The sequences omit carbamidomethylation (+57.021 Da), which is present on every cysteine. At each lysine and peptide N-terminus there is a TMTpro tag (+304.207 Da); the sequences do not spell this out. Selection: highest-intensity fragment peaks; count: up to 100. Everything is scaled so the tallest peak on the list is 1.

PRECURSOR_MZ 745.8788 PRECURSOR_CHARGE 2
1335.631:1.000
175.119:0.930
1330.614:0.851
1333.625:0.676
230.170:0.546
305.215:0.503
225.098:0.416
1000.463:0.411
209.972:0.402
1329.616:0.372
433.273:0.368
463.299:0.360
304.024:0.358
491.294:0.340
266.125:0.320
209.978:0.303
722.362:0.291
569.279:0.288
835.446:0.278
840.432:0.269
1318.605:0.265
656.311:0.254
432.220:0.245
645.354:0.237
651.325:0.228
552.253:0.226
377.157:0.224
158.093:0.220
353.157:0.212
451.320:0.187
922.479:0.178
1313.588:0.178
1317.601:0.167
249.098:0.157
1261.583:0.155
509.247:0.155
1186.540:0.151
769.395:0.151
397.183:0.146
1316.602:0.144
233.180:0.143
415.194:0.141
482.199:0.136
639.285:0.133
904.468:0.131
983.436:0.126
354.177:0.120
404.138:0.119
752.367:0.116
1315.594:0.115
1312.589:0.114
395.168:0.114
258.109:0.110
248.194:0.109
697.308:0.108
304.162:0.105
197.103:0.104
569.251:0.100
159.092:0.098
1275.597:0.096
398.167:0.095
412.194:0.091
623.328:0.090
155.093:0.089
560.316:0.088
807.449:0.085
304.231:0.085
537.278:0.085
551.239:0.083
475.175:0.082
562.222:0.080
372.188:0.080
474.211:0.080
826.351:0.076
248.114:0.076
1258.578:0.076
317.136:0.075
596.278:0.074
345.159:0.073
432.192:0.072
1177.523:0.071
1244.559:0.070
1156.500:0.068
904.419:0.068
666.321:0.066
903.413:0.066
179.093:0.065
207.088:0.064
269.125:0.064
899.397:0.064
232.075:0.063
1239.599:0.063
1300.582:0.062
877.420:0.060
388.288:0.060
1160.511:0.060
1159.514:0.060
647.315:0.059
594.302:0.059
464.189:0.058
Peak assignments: 175.119 y1; 305.215 whole tag; 1000.463 y8; 463.299 a1; 491.294 b1; 722.362 b3; 569.279 y4; 835.446 b4; 840.432 y7; 656.311 y5; 432.220 y3; 651.325 b2; 552.253 y4-NH3; 377.157 internal-HQE-H2O; 158.093 y1-NH3; 353.157 internal-SHQ; 922.479 b5; 769.395 y6; 415.194 y3-NH3; 482.199 internal-SHQE; 639.285 y5-NH3; 904.468 b5-H2O; 983.436 y8-NH3; 752.367 y6-NH3; 395.168 internal-HQE; 304.162 y2; 159.092 imm(W); 623.328 a2; 807.449 a4; 345.159 internal-CAL; 432.192 internal-CALS; 594.302 b7++
Peptide call: WCALSHQER [99%]
Formula: C58[13C]7H100N18[15N]2O18S
Precursor error: +0.7 ppm
Matched intensity: 39%
Backbone bonds with an ion: 8 of 8
Neutral mass: 1489.743 Da
Order taken from the database: none

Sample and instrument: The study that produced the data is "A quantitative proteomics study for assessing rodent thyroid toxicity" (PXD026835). Origin (species): Rattus norvegicus. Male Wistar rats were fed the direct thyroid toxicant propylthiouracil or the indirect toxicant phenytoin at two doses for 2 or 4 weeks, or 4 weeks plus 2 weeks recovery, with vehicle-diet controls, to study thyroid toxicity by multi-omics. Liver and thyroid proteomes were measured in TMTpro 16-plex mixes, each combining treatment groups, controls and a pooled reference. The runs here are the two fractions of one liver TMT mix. Sample details: strain: Wistar (RjHan:WI), male; material: liver; fraction: 1. Digestion: trypsin. Instrument: Q Exactive HF; fragmentation: HCD.